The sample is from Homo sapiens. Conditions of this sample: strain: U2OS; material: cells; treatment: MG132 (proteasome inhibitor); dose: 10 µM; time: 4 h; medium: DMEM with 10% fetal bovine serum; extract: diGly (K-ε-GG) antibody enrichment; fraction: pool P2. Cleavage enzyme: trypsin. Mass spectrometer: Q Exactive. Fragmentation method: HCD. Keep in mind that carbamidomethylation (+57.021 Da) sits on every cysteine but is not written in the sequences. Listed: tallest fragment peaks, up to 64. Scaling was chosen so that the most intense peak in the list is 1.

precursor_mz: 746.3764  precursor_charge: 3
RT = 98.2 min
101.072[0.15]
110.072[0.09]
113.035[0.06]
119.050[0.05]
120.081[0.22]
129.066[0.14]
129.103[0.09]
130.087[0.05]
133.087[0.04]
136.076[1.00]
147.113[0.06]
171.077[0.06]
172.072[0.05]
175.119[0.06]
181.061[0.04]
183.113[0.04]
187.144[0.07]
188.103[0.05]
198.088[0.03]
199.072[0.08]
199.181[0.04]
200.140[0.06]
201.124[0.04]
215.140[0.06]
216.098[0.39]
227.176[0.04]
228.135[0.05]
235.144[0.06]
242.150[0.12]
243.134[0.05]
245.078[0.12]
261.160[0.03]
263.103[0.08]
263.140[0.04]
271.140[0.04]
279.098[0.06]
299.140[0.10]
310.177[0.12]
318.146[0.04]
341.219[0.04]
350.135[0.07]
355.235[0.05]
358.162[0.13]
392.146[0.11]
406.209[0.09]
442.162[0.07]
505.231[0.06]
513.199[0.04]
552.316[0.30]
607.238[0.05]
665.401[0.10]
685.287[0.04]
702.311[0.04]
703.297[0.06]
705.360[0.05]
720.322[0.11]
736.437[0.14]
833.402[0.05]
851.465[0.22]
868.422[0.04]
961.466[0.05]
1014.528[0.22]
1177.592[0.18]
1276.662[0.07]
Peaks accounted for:
147.113	y1
310.177	y2
552.316	y3
665.401	y4
736.437	y5
851.465	y6
1014.528	y7
1177.592	y8
1276.662	y9
216.098	b2
607.238	b5
720.322	b6
833.402	b7
961.466	b8
129.103	y1-H2O
130.087	y1-NH3
198.088	b2-H2O
199.072	b2-NH3
702.311	b6-H2O
703.297	b6-NH3
188.103	a2
199.181	int. LL-CO
200.140	int. QV-CO
215.140	int. EL-CO
227.176	int. LL
228.135	int. QV
235.144	int. VY-CO
242.150	int. LQ
243.134	int. EL
245.078	int. DE
263.103	int. FD
263.140	int. VY
279.098	int. YD
341.219	int. LQV
350.135	int. YDA
355.235	int. LLQ
358.162	int. DEL
392.146	int. FDE
406.209	int. K[GG]Y
442.162	int. YYD
505.231	int. FDEL
513.199	int. YYDA
101.072	immonium Q
120.081	immonium F
136.076	immonium Y
Top candidate: TNFDELLQVYYDAIK[GG]YK - 99%
Modifications: a diglycine remnant of ubiquitin on K15
Chemical formula: C104H153N23O32
Error: +1.0 ppm
Matched intensity: 83%
Backbone bonds with an ion: 13 of 16
Protein: Fanconi anemia group J protein (BRIP1, Q9BX63)
Precursor neutral mass: 2236.107 Da
Order taken from the database: T1-N2, F3-E5